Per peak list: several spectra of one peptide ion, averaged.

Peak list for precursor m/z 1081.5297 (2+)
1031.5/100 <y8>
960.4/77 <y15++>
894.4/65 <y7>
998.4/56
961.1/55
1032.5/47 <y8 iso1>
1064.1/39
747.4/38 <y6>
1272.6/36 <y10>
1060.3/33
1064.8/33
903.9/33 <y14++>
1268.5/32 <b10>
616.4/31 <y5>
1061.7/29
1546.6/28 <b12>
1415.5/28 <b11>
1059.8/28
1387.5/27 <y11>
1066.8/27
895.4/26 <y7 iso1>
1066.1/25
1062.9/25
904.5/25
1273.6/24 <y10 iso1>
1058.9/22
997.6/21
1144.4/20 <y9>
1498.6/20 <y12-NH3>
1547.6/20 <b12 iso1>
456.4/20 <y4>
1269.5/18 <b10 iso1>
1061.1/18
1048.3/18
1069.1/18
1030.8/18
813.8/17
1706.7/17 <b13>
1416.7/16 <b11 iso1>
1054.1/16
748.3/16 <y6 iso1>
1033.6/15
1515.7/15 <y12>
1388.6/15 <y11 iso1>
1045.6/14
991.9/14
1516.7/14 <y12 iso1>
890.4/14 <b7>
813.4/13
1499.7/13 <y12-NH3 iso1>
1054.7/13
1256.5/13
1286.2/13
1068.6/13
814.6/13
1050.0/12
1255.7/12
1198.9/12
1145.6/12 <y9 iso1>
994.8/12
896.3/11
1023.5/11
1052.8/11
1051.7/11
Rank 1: LEIYQQDQIHFMC[Carbamidomethyl]PLAR
Probability: 0.99
Theoretical neutral mass: 2161.0449 Da
Matched intensity: 53%

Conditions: The sample derives from Rattus norvegicus. Frag. method: CID. Low-resolution MS/MS; allow 0.5 m/z on fragment masses.